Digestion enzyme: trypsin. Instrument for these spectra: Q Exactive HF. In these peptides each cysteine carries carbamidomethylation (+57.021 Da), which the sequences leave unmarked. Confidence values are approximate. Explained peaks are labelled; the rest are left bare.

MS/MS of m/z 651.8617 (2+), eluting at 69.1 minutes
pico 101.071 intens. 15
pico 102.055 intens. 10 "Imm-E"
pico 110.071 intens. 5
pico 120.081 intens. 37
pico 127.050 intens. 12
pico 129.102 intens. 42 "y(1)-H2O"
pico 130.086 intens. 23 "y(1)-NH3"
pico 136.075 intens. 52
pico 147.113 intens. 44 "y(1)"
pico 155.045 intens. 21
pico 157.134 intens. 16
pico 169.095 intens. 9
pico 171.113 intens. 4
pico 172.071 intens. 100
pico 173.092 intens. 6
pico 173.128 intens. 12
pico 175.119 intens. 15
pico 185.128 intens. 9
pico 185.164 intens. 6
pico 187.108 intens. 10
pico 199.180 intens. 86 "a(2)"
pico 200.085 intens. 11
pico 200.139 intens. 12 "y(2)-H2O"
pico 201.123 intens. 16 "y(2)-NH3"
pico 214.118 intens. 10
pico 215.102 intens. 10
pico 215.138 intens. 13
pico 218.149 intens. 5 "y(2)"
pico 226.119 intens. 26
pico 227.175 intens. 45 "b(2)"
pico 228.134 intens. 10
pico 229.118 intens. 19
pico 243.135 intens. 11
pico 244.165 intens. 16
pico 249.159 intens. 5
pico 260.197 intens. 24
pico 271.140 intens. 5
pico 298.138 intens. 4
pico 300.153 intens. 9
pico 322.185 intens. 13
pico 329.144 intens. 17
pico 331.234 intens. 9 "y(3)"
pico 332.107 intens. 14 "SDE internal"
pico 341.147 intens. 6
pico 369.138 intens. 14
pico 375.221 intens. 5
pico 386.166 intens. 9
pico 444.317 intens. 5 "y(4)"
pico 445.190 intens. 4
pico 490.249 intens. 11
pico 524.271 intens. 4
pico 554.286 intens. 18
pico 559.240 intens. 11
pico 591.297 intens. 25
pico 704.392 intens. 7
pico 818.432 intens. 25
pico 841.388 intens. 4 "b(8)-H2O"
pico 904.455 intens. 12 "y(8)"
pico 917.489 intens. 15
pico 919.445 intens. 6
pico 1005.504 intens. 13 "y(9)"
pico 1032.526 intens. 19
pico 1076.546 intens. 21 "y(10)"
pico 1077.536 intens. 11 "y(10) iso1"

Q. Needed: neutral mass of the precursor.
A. 1301.709 Da = 2 × (m/z − 1.00728).

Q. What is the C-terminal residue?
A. K = lysine.

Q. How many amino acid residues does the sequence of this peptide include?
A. Its length is 12 residues.

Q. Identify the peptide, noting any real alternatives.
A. ILATSDEELLAK
Posterior probability: 99%

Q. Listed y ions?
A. y1, y2, y3, y4, y8, y9 and y10.